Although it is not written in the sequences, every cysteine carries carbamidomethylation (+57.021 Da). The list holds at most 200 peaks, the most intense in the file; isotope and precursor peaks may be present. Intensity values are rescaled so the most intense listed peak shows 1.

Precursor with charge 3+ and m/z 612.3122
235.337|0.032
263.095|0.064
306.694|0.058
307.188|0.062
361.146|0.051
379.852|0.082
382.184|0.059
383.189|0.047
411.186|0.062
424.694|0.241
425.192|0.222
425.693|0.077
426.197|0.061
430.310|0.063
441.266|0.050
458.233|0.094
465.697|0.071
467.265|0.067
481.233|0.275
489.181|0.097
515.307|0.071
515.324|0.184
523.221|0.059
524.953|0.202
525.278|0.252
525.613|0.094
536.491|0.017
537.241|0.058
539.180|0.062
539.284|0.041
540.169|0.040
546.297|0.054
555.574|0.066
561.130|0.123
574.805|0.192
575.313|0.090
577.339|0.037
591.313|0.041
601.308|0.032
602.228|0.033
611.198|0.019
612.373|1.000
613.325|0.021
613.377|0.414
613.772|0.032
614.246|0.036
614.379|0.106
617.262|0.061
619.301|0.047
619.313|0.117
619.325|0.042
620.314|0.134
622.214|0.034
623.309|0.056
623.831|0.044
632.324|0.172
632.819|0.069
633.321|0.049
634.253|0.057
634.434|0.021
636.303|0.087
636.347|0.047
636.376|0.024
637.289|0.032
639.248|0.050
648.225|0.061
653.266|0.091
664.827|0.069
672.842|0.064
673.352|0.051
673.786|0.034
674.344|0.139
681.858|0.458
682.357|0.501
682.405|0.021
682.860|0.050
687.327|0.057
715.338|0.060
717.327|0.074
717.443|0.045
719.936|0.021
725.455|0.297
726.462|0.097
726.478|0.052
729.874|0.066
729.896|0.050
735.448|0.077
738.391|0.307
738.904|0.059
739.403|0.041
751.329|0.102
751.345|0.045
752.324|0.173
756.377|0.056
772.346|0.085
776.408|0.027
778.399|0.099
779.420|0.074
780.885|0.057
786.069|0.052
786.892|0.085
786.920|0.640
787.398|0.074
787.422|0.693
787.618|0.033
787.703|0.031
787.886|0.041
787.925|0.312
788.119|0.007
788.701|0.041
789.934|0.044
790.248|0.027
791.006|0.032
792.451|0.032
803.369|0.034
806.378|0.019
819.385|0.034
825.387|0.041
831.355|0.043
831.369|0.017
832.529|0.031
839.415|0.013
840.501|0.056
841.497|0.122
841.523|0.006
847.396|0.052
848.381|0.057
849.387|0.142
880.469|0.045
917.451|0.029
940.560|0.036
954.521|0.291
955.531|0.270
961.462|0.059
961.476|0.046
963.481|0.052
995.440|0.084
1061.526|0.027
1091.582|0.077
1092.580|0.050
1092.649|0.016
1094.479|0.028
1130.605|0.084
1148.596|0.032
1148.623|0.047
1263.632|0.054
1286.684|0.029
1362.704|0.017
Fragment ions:
| m/z | ion |
|---|---|
| 515.324 | y4 |
| 306.694 | y5(2+) +P |
| 725.455 | y6 +L |
| 840.501 | y7 +D |
| 954.521 | y8 +N |
| 1091.582 | y9 +H |
| 546.297 | y9(2+) |
| 1148.623 | y10 +G |
| 574.805 | y10(2+) |
| 1263.632 | y11 +D |
| 632.324 | y11(2+) |
| 1362.704 | y12 +V |
| 681.858 | y12(2+) |
| 738.391 | y13(2+) +L |
| 786.920 | y14(2+) +P |
| 524.953 | y14(3+) |
| 687.327 | b6 |
| 995.440 | b9 +GHN |
| 1130.605 | y10-H2O |
| 623.309 | y11-H2O(2+) |
| 672.842 | y12-H2O(2+) |
| 729.896 | y13-NH3(2+) |
| 778.399 | y14-NH3(2+) |
| 619.313 | internal PLVDGH |
| 632.819 | y11(2+) iso1 |
| 633.321 | y11(2+) iso2 |
| 682.357 | y12(2+) iso1 |
| 682.860 | y12(2+) iso2 |
| 726.462 | y6 iso1 |
| 787.422 | y14(2+) iso1 |
| 955.531 | y8 iso1 |
| 1092.580 | y9 iso1 |
Shortlist:
- DFPLVDGHNDLPQVLR [99%]
Formula: C82H127N23O25 | Precursor mass error: -12.3 ppm | Share of listed intensity explained: 39% | Cleavages seen: 11 of 15 | Observed mass: 1833.915 Da

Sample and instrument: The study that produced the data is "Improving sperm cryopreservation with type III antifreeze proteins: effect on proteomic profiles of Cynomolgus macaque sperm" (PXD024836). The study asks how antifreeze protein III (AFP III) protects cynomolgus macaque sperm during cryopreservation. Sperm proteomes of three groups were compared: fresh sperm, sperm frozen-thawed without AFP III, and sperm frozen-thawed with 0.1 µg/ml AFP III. Recorded for this sample: organism: Macaca fascicularis; material: sperm. Peptides were generated by digestion with trypsin. Source instrument: timsTOF Pro.